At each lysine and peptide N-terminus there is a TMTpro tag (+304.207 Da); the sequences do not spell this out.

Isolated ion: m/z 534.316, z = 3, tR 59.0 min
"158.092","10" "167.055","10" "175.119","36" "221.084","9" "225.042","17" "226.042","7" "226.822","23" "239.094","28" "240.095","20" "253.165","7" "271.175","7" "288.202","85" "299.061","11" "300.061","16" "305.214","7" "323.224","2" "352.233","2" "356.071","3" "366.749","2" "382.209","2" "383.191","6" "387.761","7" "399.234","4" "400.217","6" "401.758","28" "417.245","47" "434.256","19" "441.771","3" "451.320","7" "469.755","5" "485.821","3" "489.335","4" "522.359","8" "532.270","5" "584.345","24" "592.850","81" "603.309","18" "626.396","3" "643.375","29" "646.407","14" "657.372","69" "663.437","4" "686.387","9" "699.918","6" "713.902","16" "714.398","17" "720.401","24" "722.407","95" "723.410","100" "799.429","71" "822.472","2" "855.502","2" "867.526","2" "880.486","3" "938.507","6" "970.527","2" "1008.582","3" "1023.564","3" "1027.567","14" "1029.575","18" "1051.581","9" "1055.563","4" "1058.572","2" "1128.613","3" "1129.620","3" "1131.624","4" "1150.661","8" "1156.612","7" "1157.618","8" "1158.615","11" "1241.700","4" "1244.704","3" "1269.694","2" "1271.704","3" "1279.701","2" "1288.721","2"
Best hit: EVLRPVADELR (0.99)
Modifications: only the fixed ones | Chemical formula: C64[13C]7H122N18[15N]2O21 | Bond coverage: 8 of 10 | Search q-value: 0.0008 | Neutral mass: 1599.926 Da | Residues whose order the peaks leave open: V2-L3, P5-V6
Identified fragments:
158.092 → y1-NH3
175.119 → y1
271.175 → y2-NH3
288.202 → y2
305.214 → intact tag
383.191 → internal PVAD
399.234 → y3-H2O
400.217 → y7^2
401.758 → b4^2
417.245 → y3
434.256 → b1
441.771 → b5-NH3^2
469.755 → y8-NH3^2
532.270 → y4
584.345 → y10^2
592.850 → b8^2
603.309 → y5
646.407 → b3
657.372 → b9^2
799.429 → y7
938.507 → y8-NH3
1051.581 → y9-NH3
1150.661 → y10-NH3

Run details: enzyme=trypsin. Measured on Orbitrap Fusion Lumos.